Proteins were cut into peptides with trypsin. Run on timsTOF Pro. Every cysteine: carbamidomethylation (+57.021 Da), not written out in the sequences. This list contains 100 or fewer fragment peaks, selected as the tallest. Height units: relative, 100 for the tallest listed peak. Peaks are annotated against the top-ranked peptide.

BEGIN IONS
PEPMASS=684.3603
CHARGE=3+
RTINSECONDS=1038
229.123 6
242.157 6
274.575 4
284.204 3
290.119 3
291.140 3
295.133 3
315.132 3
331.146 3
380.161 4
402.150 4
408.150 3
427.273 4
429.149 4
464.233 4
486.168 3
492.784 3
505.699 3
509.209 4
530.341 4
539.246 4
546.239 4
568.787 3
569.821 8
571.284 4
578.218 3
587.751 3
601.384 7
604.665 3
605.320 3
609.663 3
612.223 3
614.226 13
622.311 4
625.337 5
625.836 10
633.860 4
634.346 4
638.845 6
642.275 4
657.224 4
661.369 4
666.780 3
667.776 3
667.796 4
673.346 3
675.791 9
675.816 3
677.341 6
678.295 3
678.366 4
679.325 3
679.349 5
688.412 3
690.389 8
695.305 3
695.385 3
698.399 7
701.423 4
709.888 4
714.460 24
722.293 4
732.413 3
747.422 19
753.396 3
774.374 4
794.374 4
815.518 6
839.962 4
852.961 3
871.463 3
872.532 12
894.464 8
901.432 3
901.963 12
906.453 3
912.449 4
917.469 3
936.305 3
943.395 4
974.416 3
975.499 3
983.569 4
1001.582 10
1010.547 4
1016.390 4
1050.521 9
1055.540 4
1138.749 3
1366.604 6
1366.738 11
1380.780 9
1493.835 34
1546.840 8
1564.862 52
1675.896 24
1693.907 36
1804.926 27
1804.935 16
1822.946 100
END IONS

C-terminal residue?
Lysine, i.e. K.

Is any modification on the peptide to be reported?
No reportable modification.

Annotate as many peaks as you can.
530.341: y4, 601.384: y5, 714.460: y6, 815.518: y7, 872.532: y8, 1001.582: y9, 569.821: y10^2, 633.860: y11^2, 690.389: y12^2, 1493.835: y13, 747.422: y13^2, 1564.862: y14, 1693.907: y15, 1822.946: y16, 229.123: b2, 983.569: y9-H2O, 492.784: y9-NH3^2, 625.337: y11-NH3^2, 1546.840: y14-H2O, 1675.896: y15-H2O, 1804.926: y16-H2O, 678.366: parent-H2O^3, 315.132: internal-EAN

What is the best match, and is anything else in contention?
DLEEANIQHEGTLANLRK
Estimated confidence: 99%
Other candidates: none in contention

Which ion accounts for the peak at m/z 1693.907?
m/z: 1693.907 | Ion: y15 | Description: the last 15 residues (EANIQHEGTLANLRK), charge 1+

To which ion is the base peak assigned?
m/z 1822.946 corresponds to y16, i.e. the last 16 residues (EEANIQHEGTLANLRK), charge 1+.

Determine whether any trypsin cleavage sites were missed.
Missed after R17; count 1.